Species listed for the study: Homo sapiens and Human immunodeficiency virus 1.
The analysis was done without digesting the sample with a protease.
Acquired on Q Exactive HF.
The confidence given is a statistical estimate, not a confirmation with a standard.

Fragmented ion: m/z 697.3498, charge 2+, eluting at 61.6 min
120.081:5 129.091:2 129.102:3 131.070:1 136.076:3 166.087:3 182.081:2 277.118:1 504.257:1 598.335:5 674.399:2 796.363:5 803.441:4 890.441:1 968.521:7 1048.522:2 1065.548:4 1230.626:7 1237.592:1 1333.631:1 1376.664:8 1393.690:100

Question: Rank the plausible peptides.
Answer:
1. RAFEYEIRFY (99%)

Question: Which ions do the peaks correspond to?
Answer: 120.081 [Imm-F], 136.076 [Imm-Y], 182.081 [y_1], 504.257 [b_4], 598.335 [y_4], 796.363 [b_6], 890.441 [y_6], 1048.522 [b_8-NH3], 1065.548 [b_8], 1237.592 [y_9], 1393.690 [p]

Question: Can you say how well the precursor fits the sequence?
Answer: With a calculated m/z of 697.3486, the error comes to +1.7 ppm.

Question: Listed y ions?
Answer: y1, y4, y6 and y9.

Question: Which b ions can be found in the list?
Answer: b4, b6 and b8.

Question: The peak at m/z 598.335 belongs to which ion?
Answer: m/z: 598.335 | Ion: y_4 | Description: the last 4 residues (IRFY), charge 1+